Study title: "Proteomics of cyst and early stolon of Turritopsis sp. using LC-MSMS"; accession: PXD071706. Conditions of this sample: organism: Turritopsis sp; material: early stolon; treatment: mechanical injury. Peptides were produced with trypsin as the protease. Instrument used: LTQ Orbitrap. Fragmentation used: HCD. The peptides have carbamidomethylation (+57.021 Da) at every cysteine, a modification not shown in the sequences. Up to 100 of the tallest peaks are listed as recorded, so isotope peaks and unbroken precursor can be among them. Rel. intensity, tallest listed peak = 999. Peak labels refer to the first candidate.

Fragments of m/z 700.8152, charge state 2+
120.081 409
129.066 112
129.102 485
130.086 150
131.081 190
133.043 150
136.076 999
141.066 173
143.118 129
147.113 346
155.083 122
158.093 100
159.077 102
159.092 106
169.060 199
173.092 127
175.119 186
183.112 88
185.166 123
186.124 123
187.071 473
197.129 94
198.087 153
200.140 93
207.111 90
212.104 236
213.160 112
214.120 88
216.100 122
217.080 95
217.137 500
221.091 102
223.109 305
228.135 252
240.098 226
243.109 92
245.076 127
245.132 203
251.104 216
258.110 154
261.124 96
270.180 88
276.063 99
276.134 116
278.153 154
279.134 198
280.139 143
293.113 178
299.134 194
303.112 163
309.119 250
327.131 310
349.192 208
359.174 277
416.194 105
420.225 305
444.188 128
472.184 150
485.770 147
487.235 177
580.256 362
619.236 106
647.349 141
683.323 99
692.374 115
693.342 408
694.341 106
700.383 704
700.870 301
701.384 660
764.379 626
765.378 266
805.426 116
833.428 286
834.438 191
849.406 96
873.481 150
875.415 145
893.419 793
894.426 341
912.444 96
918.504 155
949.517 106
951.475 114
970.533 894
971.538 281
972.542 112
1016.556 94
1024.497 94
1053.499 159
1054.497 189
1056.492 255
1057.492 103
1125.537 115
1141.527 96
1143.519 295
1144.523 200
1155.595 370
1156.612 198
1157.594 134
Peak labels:
147.11	y1
278.15	y2
349.19	y3
420.23	y4
580.26	y5
693.34	y6
764.38	y7
893.42	y8
1056.49	y9
1143.52	y10
187.07	b2
258.11	b3
129.10	y1-H2O
130.09	y1-NH3
261.12	y2-NH3
875.42	y8-H2O
169.06	b2-H2O
240.10	b3-H2O
327.13	b4-H2O
619.24	b6-H2O
159.08	a2
198.09	internal-GAS-H2O
216.10	internal-GAS
303.11	internal-CAA
416.19	internal-AICA
133.04	Imm-C(cam)
136.08	Imm-Y
694.34	y6 isotope
765.38	y7 isotope
894.43	y8 isotope
1057.49	y9 isotope
1144.52	y10 isotope
Best hit: EGASYEAICAAMK (prob. 99%)
Modifications: only the fixed ones
Chemical formula: C58H93N15O21S2
Monoisotopic mass: 1399.6112 Da
Matched intensity: 41%
Cleavages seen: 11 of 12
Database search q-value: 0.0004